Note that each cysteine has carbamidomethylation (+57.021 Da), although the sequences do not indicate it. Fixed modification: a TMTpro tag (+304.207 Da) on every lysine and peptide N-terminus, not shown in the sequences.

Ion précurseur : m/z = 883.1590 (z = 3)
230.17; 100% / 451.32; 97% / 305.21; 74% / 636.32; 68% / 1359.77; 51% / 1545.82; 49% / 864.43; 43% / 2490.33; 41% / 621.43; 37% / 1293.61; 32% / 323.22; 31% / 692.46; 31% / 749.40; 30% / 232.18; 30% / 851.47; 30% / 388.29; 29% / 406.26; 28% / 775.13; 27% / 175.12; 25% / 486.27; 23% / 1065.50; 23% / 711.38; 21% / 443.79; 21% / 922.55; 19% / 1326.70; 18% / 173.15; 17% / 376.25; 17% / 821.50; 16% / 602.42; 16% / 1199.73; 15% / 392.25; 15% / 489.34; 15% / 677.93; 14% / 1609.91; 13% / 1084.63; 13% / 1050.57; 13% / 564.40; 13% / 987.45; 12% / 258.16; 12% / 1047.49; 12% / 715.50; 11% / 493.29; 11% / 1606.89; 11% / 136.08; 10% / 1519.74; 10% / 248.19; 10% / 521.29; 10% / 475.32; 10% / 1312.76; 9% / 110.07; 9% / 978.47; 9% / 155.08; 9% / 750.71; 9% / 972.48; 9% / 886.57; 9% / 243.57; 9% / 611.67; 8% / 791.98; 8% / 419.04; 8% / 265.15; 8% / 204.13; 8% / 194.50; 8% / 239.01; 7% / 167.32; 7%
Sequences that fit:
#1 SEDLDNSIDKTEAGIK (99%)
Modified residues: only the fixed ones; Error: +0.7 ppm; Matched intensity: 40%; Measured neutral mass: 2646.455 Da; Order taken from the database: I8-D9
Assignments: tag ion (305.21) | b1 (392.25) | y1 (451.32) | a2 (493.29) | b2 (521.29) | y2 (564.40) | y3 (621.43) | b3 (636.32) | y7^2+ (677.93) | y4 (692.46) | b4 (749.40) | y9^2+ (791.98) | y5 (821.50) | b5 (864.43) | y6 (922.55) | b6 (978.47) | b7-H2O (1047.49) | b7 (1065.50) | b9 (1293.61)

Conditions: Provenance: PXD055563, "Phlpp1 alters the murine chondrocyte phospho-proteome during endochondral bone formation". Organism: Mus musculus. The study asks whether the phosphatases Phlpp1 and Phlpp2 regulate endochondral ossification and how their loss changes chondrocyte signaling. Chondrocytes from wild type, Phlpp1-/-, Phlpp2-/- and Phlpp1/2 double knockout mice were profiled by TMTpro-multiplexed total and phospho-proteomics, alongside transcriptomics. Sample details: material: chondrocytes; extract: total protein (unenriched); fraction: 07. Protease used: trypsin. Source instrument: Orbitrap Fusion Lumos.